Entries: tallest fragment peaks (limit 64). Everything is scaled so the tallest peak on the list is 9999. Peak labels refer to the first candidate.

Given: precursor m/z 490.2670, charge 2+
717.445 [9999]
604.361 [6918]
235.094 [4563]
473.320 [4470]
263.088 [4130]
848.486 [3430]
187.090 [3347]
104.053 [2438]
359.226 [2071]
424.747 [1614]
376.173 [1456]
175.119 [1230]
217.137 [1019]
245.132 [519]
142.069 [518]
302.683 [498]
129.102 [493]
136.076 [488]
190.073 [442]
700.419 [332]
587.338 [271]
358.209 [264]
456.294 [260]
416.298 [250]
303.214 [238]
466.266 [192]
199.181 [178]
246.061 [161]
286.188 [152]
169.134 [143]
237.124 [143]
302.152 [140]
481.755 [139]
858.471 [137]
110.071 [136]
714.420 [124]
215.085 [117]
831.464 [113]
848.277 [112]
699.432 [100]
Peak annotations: 175.119 (y1) | 303.214 (y2) | 416.298 (y3) | 473.320 (y4) | 604.361 (y5) | 302.683 (y5^2) | 717.445 (y6) | 359.226 (y6^2) | 848.486 (y7) | 424.747 (y7^2) | 263.088 (b2) | 376.173 (b3) | 286.188 (y2-NH3) | 456.294 (y4-NH3) | 587.338 (y5-NH3) | 700.419 (y6-NH3) | 831.464 (y7-NH3) | 235.094 (a2) | 481.755 (p-NH3^2) | 217.137 (internal ML-CO) | 245.132 (internal ML) | 302.152 (internal LMG) | 104.053 (imm M)
Putative peptide: MMLMGLKR 0.99
Modified residues: none | Calculated monoisotopic mass: 978.5177 Da | Precursor mass error: +1.8 ppm | Backbone bonds with an ion: 7 of 7 | Protein match: Butyryl-CoA dehydrogenase (Celly_2543, F0RIL6) | Organism: Cellulophaga lytica | Precursor neutral mass: 978.519 Da

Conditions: Species listed for the study: Cellulophaga lytica and Pseudosulfitobacter pseudonitzschiae. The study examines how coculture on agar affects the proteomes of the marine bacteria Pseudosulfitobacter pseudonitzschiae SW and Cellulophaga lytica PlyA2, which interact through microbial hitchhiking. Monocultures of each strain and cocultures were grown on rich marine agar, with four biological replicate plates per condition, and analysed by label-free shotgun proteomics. Experimental condition: material: cells from agar colonies; medium: RMAR agar (1.2% agar). Cleavage enzyme: trypsin. MS/MS on Orbitrap Exploris 480, fragmentation by HCD.